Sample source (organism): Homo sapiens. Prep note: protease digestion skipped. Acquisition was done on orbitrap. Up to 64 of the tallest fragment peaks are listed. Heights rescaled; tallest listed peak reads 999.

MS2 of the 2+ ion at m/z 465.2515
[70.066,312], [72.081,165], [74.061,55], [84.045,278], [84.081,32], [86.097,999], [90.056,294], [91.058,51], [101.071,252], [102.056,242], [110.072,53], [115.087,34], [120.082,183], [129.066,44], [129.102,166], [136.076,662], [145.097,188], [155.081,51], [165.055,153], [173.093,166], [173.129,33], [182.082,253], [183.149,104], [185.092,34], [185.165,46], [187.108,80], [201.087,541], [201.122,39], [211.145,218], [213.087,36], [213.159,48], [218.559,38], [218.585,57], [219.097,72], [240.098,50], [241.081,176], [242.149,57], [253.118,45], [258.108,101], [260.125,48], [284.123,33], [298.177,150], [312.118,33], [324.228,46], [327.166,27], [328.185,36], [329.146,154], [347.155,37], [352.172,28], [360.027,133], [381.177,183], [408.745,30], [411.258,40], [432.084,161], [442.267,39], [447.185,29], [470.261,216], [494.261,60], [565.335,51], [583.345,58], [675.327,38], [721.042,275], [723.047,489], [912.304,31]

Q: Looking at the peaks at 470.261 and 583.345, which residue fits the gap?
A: Gap of 113.084 observed, consistent with residue mass 113.084 for leucine or isoleucine (L/I).

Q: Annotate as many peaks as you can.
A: 90.056 = y_1 +A, 219.097 = y_2 +E, 347.155 = y_3 +Q, 173.093 = b_2 +TA, 260.125 = b_3 +S, 470.261 = b_5 +PL, 583.345 = b_6 +I, 201.087 = y_2-H2O, 329.146 = y_3-H2O, 155.081 = b_2-H2O, 565.335 = b_6-H2O, 74.061 = a_1, 145.097 = a_2, 442.267 = a_5, 298.177 = internal-SPL, 324.228 = internal-PLI, 411.258 = internal-SPLI, 70.066 = imm P, 84.045 = imm E-H2O, 86.097 = imm L/I, 101.071 = imm Q, 102.056 = imm E, 91.058 = y_1 isotope

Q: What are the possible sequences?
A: TASPLIQEA - 99%